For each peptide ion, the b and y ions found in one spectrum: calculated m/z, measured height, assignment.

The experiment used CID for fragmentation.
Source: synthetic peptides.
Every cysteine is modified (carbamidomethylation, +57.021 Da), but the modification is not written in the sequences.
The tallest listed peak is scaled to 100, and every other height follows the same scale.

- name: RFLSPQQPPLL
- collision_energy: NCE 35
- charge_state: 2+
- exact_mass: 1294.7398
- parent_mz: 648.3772
m/z	Intensität (%)	Zuordnung
245.186	1	y2
342.239	4	y3
417.261	5	b3
429.235	1	b7^2
439.292	100	y4
477.761	4	b8^2
504.293	14	b4
526.288	8	b9^2
567.350	5	y5
582.830	54	b10^2
729.404	8	b6
792.461	12	y7
857.463	91	b7
879.493	5	y8
954.516	1	b8
$$$$

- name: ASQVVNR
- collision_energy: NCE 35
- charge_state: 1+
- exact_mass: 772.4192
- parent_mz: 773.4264
m/z	Intensität (%)	Zuordnung
287.135	37	b3
289.162	5	y2
386.203	100	b4
388.230	13	y3
485.272	48	b5
487.299	19	y4
599.315	13	b6
615.357	16	y5
702.389	11	y6
$$$$

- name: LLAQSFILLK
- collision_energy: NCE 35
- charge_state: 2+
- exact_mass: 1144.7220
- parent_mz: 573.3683
m/z	Intensität (%)	Zuordnung
227.175	25	b2
260.197	5	y2
298.213	6	b3
373.281	10	y3
424.766	2	y7^2
426.271	6	b4
460.284	9	y8^2
486.365	5	y4
513.303	3	b5
516.826	7	y9^2
633.433	10	y5
660.372	3	b6
720.465	29	y6
773.456	5	b7
848.524	22	y7
886.540	5	b8
919.561	100	y8
999.624	7	b9
1032.645	4	y9
$$$$

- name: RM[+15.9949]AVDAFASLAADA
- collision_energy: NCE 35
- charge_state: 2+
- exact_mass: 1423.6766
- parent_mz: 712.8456
m/z	Intensität (%)	Zuordnung
276.119	2	y3
347.156	5	y4
375.181	1	b3
439.713	2	b8^2
460.240	5	y5
474.249	12	b4
483.229	5	b9^2
539.771	21	b10^2
547.272	9	y6
575.290	67	b11^2
589.276	10	b5
610.808	55	b12^2
618.309	18	y7
660.313	26	b6
668.322	100	b13^2
765.378	3	y8
807.382	13	b7
836.415	4	y9
878.419	18	b8
951.442	3	y10
965.451	11	b9
1050.510	2	y11
1078.535	20	b10
1121.547	2	y12
1149.572	10	b11
1220.609	3	b12
$$$$

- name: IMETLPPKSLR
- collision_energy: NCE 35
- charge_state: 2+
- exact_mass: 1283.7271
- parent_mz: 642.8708
m/z	Intensität (%)	Zuordnung
245.132	6	b2
288.203	1	y2
300.695	1	y5^2
349.221	4	y6^2
374.174	4	b3
375.235	4	y3
455.757	1	b8^2
456.287	4	y8^2
475.222	13	b4
499.273	3	b9^2
503.330	3	y4
520.809	27	y9^2
555.815	2	b10^2
586.329	17	y10^2
588.306	14	b5
600.383	8	y5
697.436	100	y6
782.412	1	b7
810.520	9	y7
910.507	4	b8
911.567	12	y8
1040.610	11	y9
1110.623	6	b10
$$$$

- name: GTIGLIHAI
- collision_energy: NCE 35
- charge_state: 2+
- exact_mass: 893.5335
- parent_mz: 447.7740
m/z	Intensität (%)	Zuordnung
132.102	1	y1
159.076	4	b2
203.139	5	y2
272.160	4	b3
283.687	2	y5^2
312.197	1	y6^2
329.182	9	b4
340.198	23	y3
346.708	1	b7^2
368.739	100	y7^2
382.227	4	b8^2
419.263	2	y8^2
453.282	28	y4
555.350	9	b6
566.366	21	y5
623.388	89	y6
692.409	11	b7
736.472	21	y7
763.446	8	b8
$$$$

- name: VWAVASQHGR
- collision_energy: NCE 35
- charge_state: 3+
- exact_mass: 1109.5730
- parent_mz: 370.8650
m/z	Intensität (%)	Zuordnung
286.155	22	b2
292.649	2	y5^2
328.167	6	y6^2
357.192	2	b3
377.701	2	y7^2
413.220	100	y8^2
497.258	1	y4
506.260	20	y9^2
584.290	1	y5
655.327	2	y6
$$$$

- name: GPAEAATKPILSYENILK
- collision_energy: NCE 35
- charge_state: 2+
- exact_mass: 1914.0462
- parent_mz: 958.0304
m/z	Intensität (%)	Zuordnung
355.161	3	b4
373.281	2	y3
426.198	3	b5
487.324	4	y4
497.235	6	b6
598.283	9	b7
616.366	3	y5
726.378	14	b8
745.435	1	y13^2
771.894	6	b15^2
779.430	4	y6
780.953	12	y14^2
828.436	11	b16^2
845.475	6	y15^2
866.462	10	y7
880.993	2	y16^2
884.978	5	b17^2
929.520	1	y17^2
936.515	14	b10
979.546	4	y8
1049.599	10	b11
1092.630	2	y9
1136.631	4	b12
1189.683	100	y10
1299.694	3	b13
1317.778	18	y11
1418.825	15	y12
1428.737	6	b14
1489.862	7	y13
1542.780	2	b15
1560.900	4	y14
1655.864	6	b16
1768.948	2	b17
$$$$

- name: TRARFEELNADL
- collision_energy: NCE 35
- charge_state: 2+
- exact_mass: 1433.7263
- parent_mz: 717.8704
m/z	Intensität (%)	Zuordnung
381.206	3	b6^2
432.209	3	y4
445.728	4	b7^2
485.294	3	b4
502.270	12	b8^2
545.293	2	y5
553.777	2	y9^2
559.291	7	b9^2
589.296	1	y10^2
594.810	5	b10^2
632.363	3	b5
652.323	100	b11^2
667.347	1	y11^2
674.336	3	y6
761.405	3	b6
1003.532	3	b8
1177.585	1	y10
$$$$

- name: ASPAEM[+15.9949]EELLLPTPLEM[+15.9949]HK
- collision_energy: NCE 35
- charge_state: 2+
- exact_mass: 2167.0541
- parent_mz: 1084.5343
m/z	Intensität (%)	Zuordnung
431.207	2	y3
560.250	2	y4
732.287	1	b7
770.387	15	y6
856.934	2	y14^2
861.329	3	b8
871.434	4	y7
921.455	2	y15^2
956.973	7	y16^2
968.487	100	y8
974.414	9	b9
1005.500	28	y17^2
1011.482	2	b18^2
1087.498	4	b10
1194.655	16	y10
1200.582	32	b11
1307.739	8	y11
1398.682	3	b13
1436.782	3	y12
1565.824	2	y13
$$$$

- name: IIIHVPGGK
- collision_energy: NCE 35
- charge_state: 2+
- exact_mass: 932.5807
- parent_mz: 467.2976
m/z	Intensität (%)	Zuordnung
147.113	6	y1
227.175	32	b2
229.142	2	y5^2
261.156	3	y3
288.697	2	b5^2
297.672	12	y6^2
337.223	3	b6^2
340.259	11	b3
354.214	100	y7^2
358.208	32	y4
365.734	4	b7^2
394.245	8	b8^2
410.756	20	y8^2
477.318	9	b4
576.387	25	b5
594.336	51	y6
673.440	4	b6
707.420	80	y7
730.461	8	b7
787.482	17	b8
820.504	3	y8
$$$$

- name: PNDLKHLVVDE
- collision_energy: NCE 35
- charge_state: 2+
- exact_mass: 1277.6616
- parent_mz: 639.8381
m/z	Intensität (%)	Zuordnung
212.103	2	b2
263.087	9	y2
327.130	8	b3
362.156	7	y3
409.730	2	b7^2
440.214	7	b4
459.264	26	b8^2
461.224	4	y4
476.777	2	y8^2
508.798	49	b9^2
534.290	5	y9^2
566.311	100	b10^2
568.309	11	b5
574.308	11	y5
591.312	16	y10^2
705.368	2	b6
711.367	10	y6
818.452	11	b7
839.462	6	y7
917.520	36	b8
952.546	4	y8
1016.589	26	b9
1067.573	4	y9
1131.616	4	b10
1181.616	1	y10
$$$$